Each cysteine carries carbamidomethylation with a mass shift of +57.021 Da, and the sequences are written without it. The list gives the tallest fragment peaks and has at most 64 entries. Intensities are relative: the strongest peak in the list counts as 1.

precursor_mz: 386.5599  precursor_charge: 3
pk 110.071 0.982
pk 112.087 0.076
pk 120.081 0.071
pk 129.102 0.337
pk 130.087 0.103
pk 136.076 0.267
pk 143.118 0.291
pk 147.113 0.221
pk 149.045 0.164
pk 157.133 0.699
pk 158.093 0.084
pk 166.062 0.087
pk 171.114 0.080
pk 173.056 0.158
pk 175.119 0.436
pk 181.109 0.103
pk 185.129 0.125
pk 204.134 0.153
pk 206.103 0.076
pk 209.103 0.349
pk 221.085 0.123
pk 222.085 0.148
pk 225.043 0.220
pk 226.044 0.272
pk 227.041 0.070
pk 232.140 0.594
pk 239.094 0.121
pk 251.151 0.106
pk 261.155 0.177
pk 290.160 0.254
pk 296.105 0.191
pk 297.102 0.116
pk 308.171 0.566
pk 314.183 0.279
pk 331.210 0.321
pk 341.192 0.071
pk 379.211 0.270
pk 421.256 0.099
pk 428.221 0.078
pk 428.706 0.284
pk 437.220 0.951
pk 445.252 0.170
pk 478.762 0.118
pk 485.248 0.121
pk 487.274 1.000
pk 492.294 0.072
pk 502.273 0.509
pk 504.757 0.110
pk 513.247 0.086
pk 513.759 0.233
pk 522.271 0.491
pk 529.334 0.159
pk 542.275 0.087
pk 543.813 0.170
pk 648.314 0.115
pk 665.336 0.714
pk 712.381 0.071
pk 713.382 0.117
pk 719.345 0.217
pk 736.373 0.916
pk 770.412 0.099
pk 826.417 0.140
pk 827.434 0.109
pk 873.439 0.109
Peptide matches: {"AINDRLTIGGK": 0.60, "AINERLTVGGK": 0.35}
The fragments do not clearly separate these candidates.
Neutral mass: 1156.658 Da
Explained peaks (top candidate):
112.087  immonium R-NH3
129.102  y1-H2O
130.087  y1-NH3
147.113  y1
157.133  a2
185.129  b2
204.134  y2
261.155  y3
478.762  y9-NH3^2
487.274  y9^2
543.813  y10^2
Likely co-fragmented peptide: LGIHAYGNVGR, 3+, precursor 386.21. Ions: b2 171.114, y1 175.119, y2 232.140, y3 331.210, b4 421.256, y4 445.252, b5 492.294, y5 502.273, y6 665.336, b7 712.381, y7 736.373, b8 826.417

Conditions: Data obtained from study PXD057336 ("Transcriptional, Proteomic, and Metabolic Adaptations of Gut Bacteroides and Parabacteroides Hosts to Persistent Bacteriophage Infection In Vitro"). Digestion protease: trypsin. Recorded with HCD fragmentation (instrument: Orbitrap Exploris 480).